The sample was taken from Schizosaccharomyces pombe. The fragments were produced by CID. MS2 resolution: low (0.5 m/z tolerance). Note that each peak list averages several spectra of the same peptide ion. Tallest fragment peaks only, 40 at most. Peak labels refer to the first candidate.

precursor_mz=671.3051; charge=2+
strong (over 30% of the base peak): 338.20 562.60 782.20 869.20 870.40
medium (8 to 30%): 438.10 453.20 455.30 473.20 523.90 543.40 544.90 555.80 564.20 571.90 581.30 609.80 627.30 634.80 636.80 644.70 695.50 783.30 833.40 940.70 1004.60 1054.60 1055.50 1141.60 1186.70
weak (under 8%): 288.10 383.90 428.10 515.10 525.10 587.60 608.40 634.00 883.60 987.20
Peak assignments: 338.20 is y2 +YR; 453.20 is y3 +D; 581.30 is y4 +Q; 695.50 is y5 +N; 782.20 is y6 +S; 869.20 is y7 +S; 1054.60 is y9 +NA; 1141.60 is y10 +S; 288.10 is b3 +SLS; 473.20 is b5 +NA; 1004.60 is b10; 564.20 is y4-NH3; 562.60 is y10-H2O^2+; 455.30 is b5-H2O; 543.40 is b6-NH3; 783.30 is y6 isotope; 1055.50 is y9 isotope
Best match: SLSNASSNQDYR
Certainty: firm, 99%
Next best: n/a
Modifications: none
Share of listed intensity explained: 57%
Protein match: Putative zinc metalloproteinase C607.06c (SPAC607.06c, Q9US12)
Residues: 434-445
Taxon: Schizosaccharomyces pombe
Order not fixed by the main ion series: S1-L2, N4-A5, Y11-R12